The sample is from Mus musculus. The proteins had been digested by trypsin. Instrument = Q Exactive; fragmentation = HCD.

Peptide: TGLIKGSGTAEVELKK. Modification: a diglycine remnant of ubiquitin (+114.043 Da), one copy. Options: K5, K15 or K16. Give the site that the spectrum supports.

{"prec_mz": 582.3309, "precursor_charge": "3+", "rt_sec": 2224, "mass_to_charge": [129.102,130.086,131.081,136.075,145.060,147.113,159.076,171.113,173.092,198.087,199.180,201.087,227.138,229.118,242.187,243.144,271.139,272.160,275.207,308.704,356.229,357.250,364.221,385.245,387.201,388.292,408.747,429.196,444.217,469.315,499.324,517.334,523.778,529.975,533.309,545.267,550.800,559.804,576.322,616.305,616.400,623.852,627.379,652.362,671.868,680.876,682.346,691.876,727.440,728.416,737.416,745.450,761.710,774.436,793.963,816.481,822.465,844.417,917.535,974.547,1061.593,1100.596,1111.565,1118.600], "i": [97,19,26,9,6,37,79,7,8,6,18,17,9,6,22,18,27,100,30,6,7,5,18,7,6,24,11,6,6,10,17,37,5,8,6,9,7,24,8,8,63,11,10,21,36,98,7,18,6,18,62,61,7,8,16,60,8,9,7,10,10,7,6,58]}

The evidence from y5 at 616.400, y6 at 745.450 and y7 at 816.481 fits K5 and not K15. The ion evidence from y5 at 616.400, y6 at 745.450 and y7 at 816.481 matches a modified K5 and not a modification on K16. The peptide is TGLIK(+114.04)GSGTAEVELKK; the site is K5.

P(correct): 0.99
Peak annotations: 129.10 [y1-H2O]; 130.09 [y1-NH3]; 131.08 [a2]; 145.06 [int. GS]; 147.11 [y1]; 159.08 [b2]; 171.11 [int. GL]; 173.09 [int. TA]; 201.09 [int. AE]; 229.12 [int. EV]; 242.19 [int. LK]; 272.16 [b3]; 275.21 [y2]; 308.70 [y5^2]; 356.23 [int. IK(+114.04)]; 357.25 [a4]; 364.22 [y6-H2O^2]; 385.25 [b4]; 387.20 [int. K(+114.04)GS]; 388.29 [y3]; 408.75 [y7^2]; 429.20 [int. AEVE]; 444.22 [int. K(+114.04)GSG]; 469.32 [int. LIK(+114.04)]; 499.32 [y4-H2O]; 517.33 [y4]; 550.80 [y11-H2O^2]; 559.80 [y11^2]; 576.32 [precursor-H2O^3]; 616.40 [y5]; 627.38 [b5]; 671.87 [y12-H2O^2]; 680.88 [y12^2]; 727.44 [y6-H2O]; 728.42 [y6-NH3]; 737.42 [y13^2]; 745.45 [y6]; 793.96 [y14^2]; 816.48 [y7]; 822.47 [y15^2]; 917.54 [y8]; 974.55 [y9]; 1061.59 [y10]; 1100.60 [y11-H2O]; 1111.57 [b11-H2O]; 1118.60 [y11]